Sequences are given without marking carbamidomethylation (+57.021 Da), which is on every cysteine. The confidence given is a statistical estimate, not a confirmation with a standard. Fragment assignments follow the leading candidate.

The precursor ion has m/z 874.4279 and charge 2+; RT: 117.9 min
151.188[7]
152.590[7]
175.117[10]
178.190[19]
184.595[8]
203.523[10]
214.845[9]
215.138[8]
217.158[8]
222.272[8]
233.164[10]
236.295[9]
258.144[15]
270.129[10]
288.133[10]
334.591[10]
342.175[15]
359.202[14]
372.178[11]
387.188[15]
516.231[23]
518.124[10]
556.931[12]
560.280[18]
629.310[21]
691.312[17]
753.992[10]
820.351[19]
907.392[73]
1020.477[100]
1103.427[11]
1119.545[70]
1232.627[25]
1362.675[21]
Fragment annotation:
y1	175.117
y3	359.202
y5	560.280
y6	691.312
y7	820.351
y8	907.392
y9	1020.477
y10	1119.545
y11	1232.627
b3	258.144
b4	387.188
b5	516.231
b6	629.310
y3-NH3	342.175
internal LEE	372.178
Peptide call: SGLEELVLSEMNSPSR (prob. 99%)
Mods: none | Precursor mass error: -2.6 ppm | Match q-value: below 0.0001 | From protein: GRIP1-associated protein 1 (GRIPAP1, Q4V328) | Protein positions: 643-658 | Observed mass: 1746.841 Da

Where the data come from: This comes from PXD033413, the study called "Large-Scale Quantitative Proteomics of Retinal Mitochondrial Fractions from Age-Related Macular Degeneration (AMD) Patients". Source organism: Homo sapiens. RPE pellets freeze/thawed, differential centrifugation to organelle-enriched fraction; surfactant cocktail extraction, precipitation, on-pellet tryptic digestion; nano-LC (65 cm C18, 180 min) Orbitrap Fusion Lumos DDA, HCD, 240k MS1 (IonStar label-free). The digestion used trypsin. Run on Orbitrap Fusion Lumos.